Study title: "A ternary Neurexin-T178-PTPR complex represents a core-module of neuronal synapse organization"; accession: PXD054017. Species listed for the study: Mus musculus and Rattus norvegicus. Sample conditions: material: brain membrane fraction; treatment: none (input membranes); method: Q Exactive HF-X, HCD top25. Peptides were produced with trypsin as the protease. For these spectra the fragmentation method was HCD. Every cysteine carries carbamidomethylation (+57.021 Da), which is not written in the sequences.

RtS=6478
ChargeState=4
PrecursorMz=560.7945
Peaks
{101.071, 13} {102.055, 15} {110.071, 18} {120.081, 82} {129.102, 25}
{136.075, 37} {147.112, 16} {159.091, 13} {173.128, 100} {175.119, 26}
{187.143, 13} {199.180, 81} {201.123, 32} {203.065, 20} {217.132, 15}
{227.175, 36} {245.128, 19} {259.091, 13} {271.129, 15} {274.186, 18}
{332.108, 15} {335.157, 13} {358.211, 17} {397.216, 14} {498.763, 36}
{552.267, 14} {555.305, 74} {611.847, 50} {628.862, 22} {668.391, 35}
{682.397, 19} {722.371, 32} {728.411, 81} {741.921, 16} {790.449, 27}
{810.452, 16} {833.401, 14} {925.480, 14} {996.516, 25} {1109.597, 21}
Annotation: y1+ +K = 147.112, y5+ = 682.397, y6+ +Q = 810.452, y7+ +D = 925.480, y8+ +A = 996.516, y8++ = 498.763, y9+ +L = 1109.597, y9++ = 555.305, y10++ +I = 611.847, y11++ +L = 668.391, y12++ +F = 741.921, y13++ +P = 790.449, b2+ +SL = 201.123, y1-H2O+ = 129.102, y6-NH3++ = 397.216, a2+ = 173.128, internal-LI-CO = 199.180, internal-SD = 203.065, internal-PF-CO = 217.132, internal-LI = 227.175, internal-PF = 245.128, internal-EE = 259.091, internal-SDE = 332.108, internal-PFL = 358.211, imm. Q = 101.071, imm. E = 102.055, imm. H = 110.071, imm. F = 120.081
Best candidate: SLSDEEPFLILADQHEIRK (confidence 99%)
Molecular formula: C99H158N26O33; Explained intensity: 74%; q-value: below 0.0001; Neutral mass: 2239.149 Da; Order not shown by the fragments: S1-L2, S3-E6, H15-R18